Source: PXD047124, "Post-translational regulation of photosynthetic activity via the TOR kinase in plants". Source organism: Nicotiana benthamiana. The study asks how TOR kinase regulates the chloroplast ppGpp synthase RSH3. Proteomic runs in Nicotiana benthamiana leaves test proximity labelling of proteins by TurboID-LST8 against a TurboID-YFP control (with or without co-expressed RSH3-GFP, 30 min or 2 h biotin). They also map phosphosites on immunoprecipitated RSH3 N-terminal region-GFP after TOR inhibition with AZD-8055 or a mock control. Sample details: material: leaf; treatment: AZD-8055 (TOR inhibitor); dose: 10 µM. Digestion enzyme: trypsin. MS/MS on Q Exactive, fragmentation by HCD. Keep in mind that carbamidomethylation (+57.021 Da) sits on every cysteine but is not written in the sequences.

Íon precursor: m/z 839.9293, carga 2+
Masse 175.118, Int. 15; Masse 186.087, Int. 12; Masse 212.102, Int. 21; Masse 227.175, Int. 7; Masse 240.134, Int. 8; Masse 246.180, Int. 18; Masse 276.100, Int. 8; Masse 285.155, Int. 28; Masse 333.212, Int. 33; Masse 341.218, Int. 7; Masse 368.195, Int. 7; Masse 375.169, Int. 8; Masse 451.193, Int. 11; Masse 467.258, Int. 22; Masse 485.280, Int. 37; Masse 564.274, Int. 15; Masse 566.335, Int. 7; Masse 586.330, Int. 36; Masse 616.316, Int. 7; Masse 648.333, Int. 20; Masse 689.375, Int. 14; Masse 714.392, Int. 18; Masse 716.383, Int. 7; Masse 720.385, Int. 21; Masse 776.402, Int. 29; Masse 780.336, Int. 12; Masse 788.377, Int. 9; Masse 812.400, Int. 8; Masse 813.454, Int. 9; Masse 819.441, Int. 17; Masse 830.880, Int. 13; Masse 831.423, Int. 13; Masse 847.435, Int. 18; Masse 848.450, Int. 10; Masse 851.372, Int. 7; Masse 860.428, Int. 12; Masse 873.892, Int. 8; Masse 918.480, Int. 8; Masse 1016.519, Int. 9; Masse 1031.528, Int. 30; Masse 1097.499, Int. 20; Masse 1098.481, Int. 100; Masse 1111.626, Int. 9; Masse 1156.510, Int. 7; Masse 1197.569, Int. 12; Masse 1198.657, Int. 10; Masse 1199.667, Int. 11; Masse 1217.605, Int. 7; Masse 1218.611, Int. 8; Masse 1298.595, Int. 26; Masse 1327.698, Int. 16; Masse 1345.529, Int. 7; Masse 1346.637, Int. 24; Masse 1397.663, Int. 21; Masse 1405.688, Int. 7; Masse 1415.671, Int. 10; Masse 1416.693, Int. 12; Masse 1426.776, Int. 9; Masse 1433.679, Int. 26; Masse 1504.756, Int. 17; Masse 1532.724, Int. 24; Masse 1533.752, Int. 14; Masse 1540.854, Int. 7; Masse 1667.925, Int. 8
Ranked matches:
#1 (pyro)-QQPNLVRPDWESVK (confidence 99%)
PTMs: cyclisation to pyroglutamate on the N-terminus | Elemental formula: C75H115N21O23 | Calculated mass: 1677.8475 Da | Intensity explained: 34% | Bond coverage: 10 of 13 | Measured neutral mass: 1677.844 Da
Identified fragments:
212.102,a2+
246.180,y2+
333.212,y3+
451.193,b4+
564.274,b5+
648.333,y5+
720.385,y12++
819.441,b7+
831.423,p-NH3++
860.428,y7+
1016.519,y8+
1031.528,b9+
1217.605,b10+
1218.611,b10+ iso1
1346.637,b11+
1405.688,a12+
1415.671,b12-H2O+
1433.679,b12+
1504.756,a13+
1532.724,b13+